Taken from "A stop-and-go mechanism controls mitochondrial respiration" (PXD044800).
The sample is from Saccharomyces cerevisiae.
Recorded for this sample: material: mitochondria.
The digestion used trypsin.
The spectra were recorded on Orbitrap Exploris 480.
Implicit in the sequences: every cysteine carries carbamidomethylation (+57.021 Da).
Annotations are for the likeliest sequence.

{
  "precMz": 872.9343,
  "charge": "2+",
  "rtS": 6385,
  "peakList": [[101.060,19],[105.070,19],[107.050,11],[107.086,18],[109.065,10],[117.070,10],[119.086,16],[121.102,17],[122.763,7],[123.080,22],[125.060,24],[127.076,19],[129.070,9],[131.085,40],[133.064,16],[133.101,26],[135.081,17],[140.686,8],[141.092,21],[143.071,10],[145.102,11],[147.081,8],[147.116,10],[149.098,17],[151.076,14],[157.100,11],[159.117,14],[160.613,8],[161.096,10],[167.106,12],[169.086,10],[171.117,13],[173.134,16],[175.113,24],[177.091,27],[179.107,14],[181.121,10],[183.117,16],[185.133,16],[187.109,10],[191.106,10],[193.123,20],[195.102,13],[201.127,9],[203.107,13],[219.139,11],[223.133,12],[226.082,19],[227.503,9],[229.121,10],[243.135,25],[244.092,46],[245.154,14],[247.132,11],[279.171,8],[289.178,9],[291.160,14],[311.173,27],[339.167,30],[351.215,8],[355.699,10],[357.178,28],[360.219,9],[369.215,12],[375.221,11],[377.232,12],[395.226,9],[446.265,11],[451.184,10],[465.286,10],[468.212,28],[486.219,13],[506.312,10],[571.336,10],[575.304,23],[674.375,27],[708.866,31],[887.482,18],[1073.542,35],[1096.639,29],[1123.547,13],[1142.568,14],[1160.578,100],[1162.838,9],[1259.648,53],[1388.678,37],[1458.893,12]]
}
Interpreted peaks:
* 147.116 = y1 +K
* 375.221 = y3 +DL
* 446.265 = y4 +A
* 575.304 = y5 +E
* 674.375 = y6 +V
* 887.482 = y8 +NV
* 1073.542 = y10 +GE
* 1160.578 = y11 +S
* 1259.648 = y12 +V
* 1388.678 = y13 +E
* 244.092 = b2 +EN
* 357.178 = b3 +L
* 486.219 = b4 +E
* 1142.568 = y11-H2O
* 226.082 = b2-H2O
* 339.167 = b3-H2O
* 468.212 = b4-H2O
ID: ENLEVSGENVVEADLK (confidence 0.99)
Mods: none; Elemental formula: C73H121N19O30; Monoisotopic mass: 1743.8527 Da; Intensity explained: 33%; Cleavages seen: 11 of 15; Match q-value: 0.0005; Protein match: Cytochrome b-c1 complex subunit 2, mitochondrial (QCR2, P07257); Residues: 183-198